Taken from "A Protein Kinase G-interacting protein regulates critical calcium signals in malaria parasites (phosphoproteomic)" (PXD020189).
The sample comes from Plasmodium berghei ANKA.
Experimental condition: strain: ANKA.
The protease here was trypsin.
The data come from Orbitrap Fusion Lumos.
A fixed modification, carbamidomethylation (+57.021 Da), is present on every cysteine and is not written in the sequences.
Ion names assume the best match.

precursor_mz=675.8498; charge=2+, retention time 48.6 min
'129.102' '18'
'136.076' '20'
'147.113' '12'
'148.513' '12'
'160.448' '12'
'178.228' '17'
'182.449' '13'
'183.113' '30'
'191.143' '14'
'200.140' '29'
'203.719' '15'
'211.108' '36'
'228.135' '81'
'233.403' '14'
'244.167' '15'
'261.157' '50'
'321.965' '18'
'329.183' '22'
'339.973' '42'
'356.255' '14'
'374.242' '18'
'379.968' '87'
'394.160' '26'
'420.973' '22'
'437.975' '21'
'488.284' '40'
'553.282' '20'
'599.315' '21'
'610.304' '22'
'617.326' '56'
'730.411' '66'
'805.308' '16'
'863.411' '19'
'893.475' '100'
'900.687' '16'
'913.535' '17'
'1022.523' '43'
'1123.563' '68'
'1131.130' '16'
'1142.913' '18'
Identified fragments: 147.11 y1 +K, 261.16 y2 +N, 374.24 y3 +I, 488.28 y4 +N, 617.33 y5 +E, 730.41 y6 +I, 893.48 y7 +Y, 1022.52 y8 +E, 1123.56 y9 +T, 228.14 b2 +LN, 329.18 b3 +T, 863.41 b7, 129.10 y1-H2O, 599.32 y5-H2O, 553.28 y9-H2O^2, 610.30 y10-H2O^2, 211.11 b2-NH3, 200.14 a2, 394.16 int TEY, 136.08 imm(Y)
ID: LNTEYIENINK - 0.99
PTMs: none
Error: +1.7 ppm
Bond coverage: 9 of 10
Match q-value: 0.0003
From protein: glutamate synthase (NADH) (PBANKA_1009500, A0A509AMP0)
Protein positions: 2245-2255
Taxon: Plasmodium berghei
Stretches of unproven order: L1-N2